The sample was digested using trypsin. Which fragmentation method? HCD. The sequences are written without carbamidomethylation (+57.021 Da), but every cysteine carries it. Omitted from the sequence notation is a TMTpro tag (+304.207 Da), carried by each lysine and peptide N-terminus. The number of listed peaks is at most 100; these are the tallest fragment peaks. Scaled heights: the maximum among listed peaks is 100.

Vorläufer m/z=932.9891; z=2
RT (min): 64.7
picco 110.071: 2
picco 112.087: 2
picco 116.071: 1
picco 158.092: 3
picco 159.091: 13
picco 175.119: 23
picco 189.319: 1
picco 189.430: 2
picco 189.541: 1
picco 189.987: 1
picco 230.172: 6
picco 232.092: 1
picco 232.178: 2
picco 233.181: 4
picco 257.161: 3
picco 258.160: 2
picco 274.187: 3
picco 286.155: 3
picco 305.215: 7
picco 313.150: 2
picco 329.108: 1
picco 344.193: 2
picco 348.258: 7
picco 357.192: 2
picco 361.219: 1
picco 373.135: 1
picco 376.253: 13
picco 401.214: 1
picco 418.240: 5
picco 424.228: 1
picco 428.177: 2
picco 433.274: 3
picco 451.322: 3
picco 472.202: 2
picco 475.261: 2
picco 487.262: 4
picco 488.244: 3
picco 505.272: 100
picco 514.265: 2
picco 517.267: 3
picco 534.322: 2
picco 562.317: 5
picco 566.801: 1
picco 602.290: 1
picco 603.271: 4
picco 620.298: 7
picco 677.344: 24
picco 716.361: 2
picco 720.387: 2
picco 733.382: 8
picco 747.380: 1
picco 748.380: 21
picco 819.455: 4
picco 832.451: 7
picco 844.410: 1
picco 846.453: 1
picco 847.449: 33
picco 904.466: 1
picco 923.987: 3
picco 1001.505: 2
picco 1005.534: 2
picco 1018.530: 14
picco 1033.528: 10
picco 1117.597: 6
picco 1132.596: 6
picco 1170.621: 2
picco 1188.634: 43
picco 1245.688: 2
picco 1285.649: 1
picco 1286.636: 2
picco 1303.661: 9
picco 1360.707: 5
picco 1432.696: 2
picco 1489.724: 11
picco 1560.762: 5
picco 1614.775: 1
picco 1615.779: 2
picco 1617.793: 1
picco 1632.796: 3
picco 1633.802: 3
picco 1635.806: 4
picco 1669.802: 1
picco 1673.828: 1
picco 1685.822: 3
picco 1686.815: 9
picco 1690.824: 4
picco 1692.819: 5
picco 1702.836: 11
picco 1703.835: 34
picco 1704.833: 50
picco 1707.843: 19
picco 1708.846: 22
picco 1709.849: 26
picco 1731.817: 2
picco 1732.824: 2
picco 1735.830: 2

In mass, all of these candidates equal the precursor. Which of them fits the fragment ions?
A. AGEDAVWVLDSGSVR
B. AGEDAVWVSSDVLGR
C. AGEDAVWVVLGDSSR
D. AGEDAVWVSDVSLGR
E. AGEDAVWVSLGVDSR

Answer: A

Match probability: 0.99
Interpreted peaks: Imm-R-NH3 = 112.087 | y1-NH3 = 158.092 | Imm-W = 159.091 | y1 = 175.119 | internal-SGS = 232.092 | y2-NH3 = 257.161 | internal-VW-CO = 258.160 | y2 = 274.187 | internal-VW = 286.155 | intact tag = 305.215 | y3-NH3 = 344.193 | a1 = 348.258 | internal-AVW = 357.192 | y3 = 361.219 | internal-GEDA = 373.135 | b1 = 376.253 | y4-NH3 = 401.214 | y4 = 418.240 | b2 = 433.274 | y5-H2O = 487.262 | y5-NH3 = 488.244 | y5 = 505.272 | internal-WVLD = 514.265 | a3 = 534.322 | b3 = 562.317 | y6-H2O = 602.290 | y6-NH3 = 603.271 | y6 = 620.298 | b4 = 677.344 | y7-NH3 = 716.361 | a5 = 720.387 | y7 = 733.382 | b5 = 748.380 | a6 = 819.455 | y8 = 832.451 | b6 = 847.449 | parent-H2O++ = 923.987 | y9-NH3 = 1001.505 | a7 = 1005.534 | y9 = 1018.530 | b7 = 1033.528 | y10 = 1117.597 | b8 = 1132.596 | y11-H2O = 1170.621 | y11 = 1188.634 | b9 = 1245.688 | y12-H2O = 1285.649 | y12-NH3 = 1286.636 | y12 = 1303.661 | b10 = 1360.707 | y13 = 1432.696 | y14 = 1489.724